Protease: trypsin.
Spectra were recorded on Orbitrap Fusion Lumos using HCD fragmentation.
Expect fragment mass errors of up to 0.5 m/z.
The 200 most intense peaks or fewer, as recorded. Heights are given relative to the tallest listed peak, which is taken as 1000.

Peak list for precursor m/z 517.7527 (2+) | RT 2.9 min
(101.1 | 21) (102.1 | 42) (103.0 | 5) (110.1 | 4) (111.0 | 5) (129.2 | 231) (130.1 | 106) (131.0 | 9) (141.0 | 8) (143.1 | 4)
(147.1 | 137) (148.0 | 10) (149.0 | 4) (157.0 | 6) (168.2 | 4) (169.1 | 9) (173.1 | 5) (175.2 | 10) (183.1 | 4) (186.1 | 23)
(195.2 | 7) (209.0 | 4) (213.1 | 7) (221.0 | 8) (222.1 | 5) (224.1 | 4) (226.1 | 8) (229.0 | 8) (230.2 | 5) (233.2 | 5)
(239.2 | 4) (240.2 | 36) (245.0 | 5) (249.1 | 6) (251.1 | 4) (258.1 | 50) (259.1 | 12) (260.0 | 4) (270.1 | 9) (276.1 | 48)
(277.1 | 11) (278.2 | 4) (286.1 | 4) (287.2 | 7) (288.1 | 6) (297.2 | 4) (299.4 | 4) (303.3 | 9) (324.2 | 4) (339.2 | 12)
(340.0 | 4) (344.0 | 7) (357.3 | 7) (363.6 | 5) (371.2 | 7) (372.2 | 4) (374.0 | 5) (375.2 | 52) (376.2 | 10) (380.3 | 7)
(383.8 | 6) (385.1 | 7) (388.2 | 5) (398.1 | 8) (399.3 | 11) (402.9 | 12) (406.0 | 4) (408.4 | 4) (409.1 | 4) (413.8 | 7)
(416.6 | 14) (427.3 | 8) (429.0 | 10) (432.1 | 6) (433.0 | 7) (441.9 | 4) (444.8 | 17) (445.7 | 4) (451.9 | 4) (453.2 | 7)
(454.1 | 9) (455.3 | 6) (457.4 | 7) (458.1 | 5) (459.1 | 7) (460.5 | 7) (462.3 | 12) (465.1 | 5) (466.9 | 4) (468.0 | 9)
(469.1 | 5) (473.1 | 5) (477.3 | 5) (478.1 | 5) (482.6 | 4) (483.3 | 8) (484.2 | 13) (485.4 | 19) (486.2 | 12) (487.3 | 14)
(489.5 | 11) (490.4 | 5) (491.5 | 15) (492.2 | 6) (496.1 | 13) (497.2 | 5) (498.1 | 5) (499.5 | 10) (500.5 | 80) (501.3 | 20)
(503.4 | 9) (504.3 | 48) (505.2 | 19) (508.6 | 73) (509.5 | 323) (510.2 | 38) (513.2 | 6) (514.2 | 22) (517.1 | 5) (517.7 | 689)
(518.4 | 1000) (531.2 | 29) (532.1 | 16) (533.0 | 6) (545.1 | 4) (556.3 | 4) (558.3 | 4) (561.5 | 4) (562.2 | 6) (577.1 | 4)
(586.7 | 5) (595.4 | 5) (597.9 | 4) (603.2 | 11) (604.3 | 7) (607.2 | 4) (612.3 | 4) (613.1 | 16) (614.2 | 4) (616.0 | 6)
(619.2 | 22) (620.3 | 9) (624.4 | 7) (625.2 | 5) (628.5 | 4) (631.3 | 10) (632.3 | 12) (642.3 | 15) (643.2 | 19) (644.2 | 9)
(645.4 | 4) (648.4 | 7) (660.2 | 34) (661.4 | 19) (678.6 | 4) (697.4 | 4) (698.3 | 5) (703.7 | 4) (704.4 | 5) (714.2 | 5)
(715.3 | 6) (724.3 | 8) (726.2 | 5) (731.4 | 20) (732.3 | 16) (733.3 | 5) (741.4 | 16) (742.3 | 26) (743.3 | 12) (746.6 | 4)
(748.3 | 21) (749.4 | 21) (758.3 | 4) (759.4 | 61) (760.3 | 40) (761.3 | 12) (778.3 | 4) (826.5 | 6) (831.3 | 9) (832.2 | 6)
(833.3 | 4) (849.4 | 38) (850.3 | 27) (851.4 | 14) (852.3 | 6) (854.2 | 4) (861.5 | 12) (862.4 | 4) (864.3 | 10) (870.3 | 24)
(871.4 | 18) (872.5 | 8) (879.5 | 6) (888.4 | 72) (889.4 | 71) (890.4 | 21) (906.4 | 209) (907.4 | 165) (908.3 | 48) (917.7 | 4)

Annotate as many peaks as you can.
| m/z | ion |
|---|---|
| 147.1 | y1 |
| 276.1 | y2 |
| 375.2 | y3 |
| 504.3 | y4 |
| 619.2 | y5 |
| 748.3 | y6 |
| 849.4 | y7 |
| 906.4 | y8 |
| 186.1 | b2 |
| 287.2 | b3 |
| 531.2 | b5 |
| 660.2 | b6 |
| 759.4 | b7 |
| 888.4 | b8 |
| 129.2 | y1-H2O |
| 258.1 | y2-H2O |
| 169.1 | b2-NH3 |
| 270.1 | b3-NH3 |
| 514.2 | b5-NH3 |
| 642.3 | b6-H2O |
| 741.4 | b7-H2O |
| 742.3 | b7-NH3 |
| 101.1 | a1 |
| 508.6 | prec-H2O 2+ |
| 376.2 | y3 isotope |
| 505.2 | y4 isotope |
| 620.3 | y5 isotope |
| 661.4 | b6 isotope |
| 743.3 | b7-NH3 isotope |

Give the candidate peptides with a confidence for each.
KGTEDEVEK - almost certain, 99%

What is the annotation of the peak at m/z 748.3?
It is y6 at m/z 748.3: the last 6 residues (EDEVEK), charge 1+.

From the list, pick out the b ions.
b2, b3, b5, b6, b7 and b8.